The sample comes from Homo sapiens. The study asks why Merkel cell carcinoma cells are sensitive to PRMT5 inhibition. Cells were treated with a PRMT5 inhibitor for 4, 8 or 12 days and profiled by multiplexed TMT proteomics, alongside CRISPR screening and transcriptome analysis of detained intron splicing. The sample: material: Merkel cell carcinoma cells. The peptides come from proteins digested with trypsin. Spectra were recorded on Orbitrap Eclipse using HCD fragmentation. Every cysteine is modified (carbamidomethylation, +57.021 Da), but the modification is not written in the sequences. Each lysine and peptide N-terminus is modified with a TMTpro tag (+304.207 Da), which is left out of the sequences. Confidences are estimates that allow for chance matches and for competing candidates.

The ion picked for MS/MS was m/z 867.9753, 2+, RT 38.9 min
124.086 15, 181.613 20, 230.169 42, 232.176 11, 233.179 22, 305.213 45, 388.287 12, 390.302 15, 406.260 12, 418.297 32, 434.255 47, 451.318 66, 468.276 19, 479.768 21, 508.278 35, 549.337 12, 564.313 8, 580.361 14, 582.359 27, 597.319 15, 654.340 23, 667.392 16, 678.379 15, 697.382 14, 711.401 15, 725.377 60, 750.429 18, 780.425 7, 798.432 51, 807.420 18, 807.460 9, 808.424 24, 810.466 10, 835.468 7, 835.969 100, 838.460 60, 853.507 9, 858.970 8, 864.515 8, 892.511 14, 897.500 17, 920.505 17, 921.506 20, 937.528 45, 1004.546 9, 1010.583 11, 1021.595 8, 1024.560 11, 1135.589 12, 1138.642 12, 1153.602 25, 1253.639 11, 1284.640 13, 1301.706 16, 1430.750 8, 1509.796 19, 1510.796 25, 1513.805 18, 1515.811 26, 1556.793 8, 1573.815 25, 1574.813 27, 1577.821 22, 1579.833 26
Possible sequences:
1) EYGALVSEMK | 90%
Mods: only the fixed ones; Elemental formula: C65[13C]14H129N13[15N]4O23S; Theoretical neutral mass: 1733.9519 Da; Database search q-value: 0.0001; Source protein: BEN domain-containing protein 5 (BEND5, Q7L4P6); Species: Homo sapiens; Order not shown by the fragments: none
Fragment assignments:
- cleaved tag, 305.21
- a1, 406.26
- b1, 434.26
- y1, 451.32
- y2, 582.36
- b2, 597.32
- b3, 654.34
- a4, 697.38
- y3, 711.40
- b4, 725.38
- y4-H2O, 780.43
- y4, 798.43
- a5, 810.47
- b5, 838.46
- precursor-H2O++, 858.97
- y5, 897.50
- b6, 937.53
- y6, 1010.58
- b7, 1024.56
- b8-H2O, 1135.59
- y8, 1138.64
- b8, 1153.60
- b9, 1284.64
- y9, 1301.71